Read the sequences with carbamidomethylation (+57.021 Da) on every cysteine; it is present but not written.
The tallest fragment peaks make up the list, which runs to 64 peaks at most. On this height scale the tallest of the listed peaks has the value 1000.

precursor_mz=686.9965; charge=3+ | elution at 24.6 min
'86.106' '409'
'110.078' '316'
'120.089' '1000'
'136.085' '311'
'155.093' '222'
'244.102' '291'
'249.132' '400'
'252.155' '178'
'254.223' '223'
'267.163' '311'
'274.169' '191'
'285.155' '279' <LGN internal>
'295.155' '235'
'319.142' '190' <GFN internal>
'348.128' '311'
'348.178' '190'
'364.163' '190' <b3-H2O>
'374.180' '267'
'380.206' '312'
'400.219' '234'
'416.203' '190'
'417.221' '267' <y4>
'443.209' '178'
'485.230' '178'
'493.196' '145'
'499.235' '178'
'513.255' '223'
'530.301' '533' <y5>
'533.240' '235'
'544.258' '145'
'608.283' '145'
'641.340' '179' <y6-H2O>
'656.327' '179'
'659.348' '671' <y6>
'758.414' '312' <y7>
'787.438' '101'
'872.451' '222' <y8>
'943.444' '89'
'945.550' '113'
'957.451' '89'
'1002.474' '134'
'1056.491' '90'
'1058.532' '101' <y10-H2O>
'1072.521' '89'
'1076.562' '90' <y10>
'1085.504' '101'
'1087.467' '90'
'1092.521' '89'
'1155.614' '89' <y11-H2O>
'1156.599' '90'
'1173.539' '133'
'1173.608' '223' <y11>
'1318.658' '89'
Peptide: FFSMELMPGFNVELGNAR (90%)
Bond coverage: 7 of 17
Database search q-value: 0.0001
Residues whose order the peaks leave open: F1-M7, G9-F10, G15-R18

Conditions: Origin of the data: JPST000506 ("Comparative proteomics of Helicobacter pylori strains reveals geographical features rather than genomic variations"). Peptides were produced with trypsin as the protease.